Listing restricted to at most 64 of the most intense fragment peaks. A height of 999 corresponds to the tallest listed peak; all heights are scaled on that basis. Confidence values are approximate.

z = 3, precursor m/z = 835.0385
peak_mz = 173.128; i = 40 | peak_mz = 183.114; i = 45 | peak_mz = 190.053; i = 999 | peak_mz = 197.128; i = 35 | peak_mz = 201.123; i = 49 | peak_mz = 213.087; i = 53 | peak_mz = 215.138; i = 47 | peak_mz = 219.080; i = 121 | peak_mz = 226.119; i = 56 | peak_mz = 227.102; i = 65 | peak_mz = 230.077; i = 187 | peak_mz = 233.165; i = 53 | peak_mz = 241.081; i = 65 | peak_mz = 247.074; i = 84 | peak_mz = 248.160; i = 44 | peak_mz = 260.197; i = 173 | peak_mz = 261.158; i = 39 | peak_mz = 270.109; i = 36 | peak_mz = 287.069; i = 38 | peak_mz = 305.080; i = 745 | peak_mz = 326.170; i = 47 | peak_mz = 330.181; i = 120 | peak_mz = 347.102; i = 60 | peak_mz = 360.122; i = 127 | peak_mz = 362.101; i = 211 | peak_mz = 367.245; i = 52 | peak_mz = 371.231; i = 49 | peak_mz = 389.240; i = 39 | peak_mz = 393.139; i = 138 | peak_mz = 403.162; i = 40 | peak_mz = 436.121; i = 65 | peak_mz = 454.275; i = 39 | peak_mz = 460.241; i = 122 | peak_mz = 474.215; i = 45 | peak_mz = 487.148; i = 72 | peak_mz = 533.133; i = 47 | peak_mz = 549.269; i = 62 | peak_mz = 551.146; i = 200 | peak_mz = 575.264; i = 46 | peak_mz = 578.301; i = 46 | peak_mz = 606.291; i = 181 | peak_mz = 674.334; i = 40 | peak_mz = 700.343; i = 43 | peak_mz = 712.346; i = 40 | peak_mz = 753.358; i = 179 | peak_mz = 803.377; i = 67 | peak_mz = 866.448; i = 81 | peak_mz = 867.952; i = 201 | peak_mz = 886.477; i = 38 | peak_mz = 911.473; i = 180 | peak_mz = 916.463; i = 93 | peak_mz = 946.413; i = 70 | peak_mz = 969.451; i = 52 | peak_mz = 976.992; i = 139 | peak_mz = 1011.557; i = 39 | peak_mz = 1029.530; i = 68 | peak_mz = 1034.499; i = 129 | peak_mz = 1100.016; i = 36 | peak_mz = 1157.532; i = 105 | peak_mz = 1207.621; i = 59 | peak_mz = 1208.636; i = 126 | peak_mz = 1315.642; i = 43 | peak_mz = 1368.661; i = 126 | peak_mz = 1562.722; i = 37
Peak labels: {"y2": 260.20, "y3": 389.24, "y4": 549.27, "y5": 606.29, "y6": 753.36, "y7": 866.45, "y11": 1368.66, "y14^2+": 867.95, "y15^2+": 911.47, "y16^2+": 976.99, "y17^2+": 1034.50, "y18^2+": 1100.02, "y19^2+": 1157.53, "b1": 190.05, "b2": 305.08, "b3": 436.12, "b4": 551.15, "y3-H2O": 371.23, "b2-CH4SO": 241.08, "b2-H2O": 287.07, "b4-CH4SO": 487.15, "b4-H2O": 533.13, "internal MS": 219.08, "internal PQ": 226.12, "internal LF-CO": 233.17, "internal DM": 247.07, "internal LF": 261.16, "internal GC[Carbamidomethyl]E": 347.10, "internal DMD": 362.10, "internal PLR": 367.25, "internal C[Carbamidomethyl]EL": 403.16, "internal SPLR": 454.28}
Sequences that fit:
  [Acetyl]-M[Oxidation]DMDMSPLRPQNYLFGC[Carbamidomethyl]ELK (0.90)
PTMs: acetylation on the N-terminus, oxidation on M1 and carbamidomethylation on C17 | Calculated mass: 2502.1052 Da | Error: -4.6 ppm | Intensity explained: 69% | Residues whose order the peaks leave open: P7-R9, P10-Y13, L19-K20

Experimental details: The sample was obtained from Homo sapiens. Sample details: material: cell line; strain: OVSAHO. Fragmentation method: HCD.